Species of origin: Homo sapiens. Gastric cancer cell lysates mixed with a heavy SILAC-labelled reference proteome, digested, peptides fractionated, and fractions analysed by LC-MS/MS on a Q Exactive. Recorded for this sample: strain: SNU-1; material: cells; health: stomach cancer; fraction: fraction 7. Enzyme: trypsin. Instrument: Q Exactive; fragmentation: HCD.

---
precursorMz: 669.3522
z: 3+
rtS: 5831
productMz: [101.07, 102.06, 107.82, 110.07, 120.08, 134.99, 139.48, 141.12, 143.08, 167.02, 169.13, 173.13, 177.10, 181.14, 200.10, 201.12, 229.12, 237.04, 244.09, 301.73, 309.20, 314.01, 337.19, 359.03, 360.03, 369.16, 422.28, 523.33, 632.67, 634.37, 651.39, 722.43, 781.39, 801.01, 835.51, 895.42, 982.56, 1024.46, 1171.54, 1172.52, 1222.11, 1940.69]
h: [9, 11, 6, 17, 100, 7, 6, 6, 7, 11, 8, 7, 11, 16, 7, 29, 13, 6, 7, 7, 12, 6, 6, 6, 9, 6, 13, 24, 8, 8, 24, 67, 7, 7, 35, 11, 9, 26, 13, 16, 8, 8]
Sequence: DLSSHQLNEFLAQTLQR[Label:13C(6)] (confidence 99%)
Formula: C80[13C]6H138N26O29 | Monoisotopic mass: 2005.0324 Da | Precursor mass error: +1.2 ppm | Matched intensity: 74% | Protein match: Leukotriene A-4 hydrolase (LTA4H, P09960) | Location: 494-510 | Order not fixed by the main ion series: D1-L2, S3-L7
Fragment annotation: 181.14 (y(1)), 309.20 (y(2)), 422.28 (y(3)), 523.33 (y(4)), 651.39 (y(5)), 722.43 (y(6)), 835.51 (y(7)), 982.56 (y(8)), 229.12 (b(2)), 781.39 (b(7)), 895.42 (b(8)), 1024.46 (b(9)), 1171.54 (b(10)), 634.37 (y(5)-NH3), 201.12 (a(2)), 200.10 (int AQ), 244.09 (int NE), 101.07 (Imm-Q), 102.06 (Imm-E), 110.07 (Imm-H), 120.08 (Imm-F)